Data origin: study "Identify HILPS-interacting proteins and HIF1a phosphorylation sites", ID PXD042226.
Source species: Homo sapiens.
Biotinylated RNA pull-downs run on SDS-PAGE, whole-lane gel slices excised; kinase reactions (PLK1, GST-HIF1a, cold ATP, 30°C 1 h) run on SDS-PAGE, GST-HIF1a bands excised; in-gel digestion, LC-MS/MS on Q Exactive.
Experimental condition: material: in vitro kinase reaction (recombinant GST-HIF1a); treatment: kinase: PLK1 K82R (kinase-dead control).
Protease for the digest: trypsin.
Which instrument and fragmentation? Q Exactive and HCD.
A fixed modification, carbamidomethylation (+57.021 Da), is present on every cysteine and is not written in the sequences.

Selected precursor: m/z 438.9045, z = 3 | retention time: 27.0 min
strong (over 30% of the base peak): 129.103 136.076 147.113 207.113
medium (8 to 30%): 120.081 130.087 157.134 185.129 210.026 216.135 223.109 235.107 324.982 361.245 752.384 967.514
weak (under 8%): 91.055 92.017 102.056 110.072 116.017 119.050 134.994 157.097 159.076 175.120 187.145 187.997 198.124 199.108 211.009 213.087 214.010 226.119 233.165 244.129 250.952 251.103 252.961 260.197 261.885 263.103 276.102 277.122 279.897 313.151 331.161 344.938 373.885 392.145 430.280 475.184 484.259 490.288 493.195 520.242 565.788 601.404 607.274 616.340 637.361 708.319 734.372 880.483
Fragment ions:
102.06,Imm-E
120.08,Imm-F
129.10,y1-H2O
130.09,y1-NH3
136.08,Imm-Y
147.11,y1
157.13,a2
185.13,b2
198.12,internal SK-H2O
207.11,internal AY-CO
216.14,internal SK
223.11,internal YS-CO
235.11,internal AY
244.13,internal KD
251.10,internal YS
260.20,y2
263.10,internal DF
331.16,b6-NH3++
361.25,y3
392.15,internal DFE
484.26,y8++
490.29,y4
493.20,internal DFET
520.24,internal KDFE
565.79,y9++
637.36,y5
734.37,y6-H2O
752.38,y6
880.48,y7
967.51,y8
Best candidate: IAYSKDFETLK
Probability: 99%
Mass error: +3.8 ppm; Share of listed intensity explained: 75%; Cleavages seen: 9 of 10; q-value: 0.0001; Observed mass: 1313.692 Da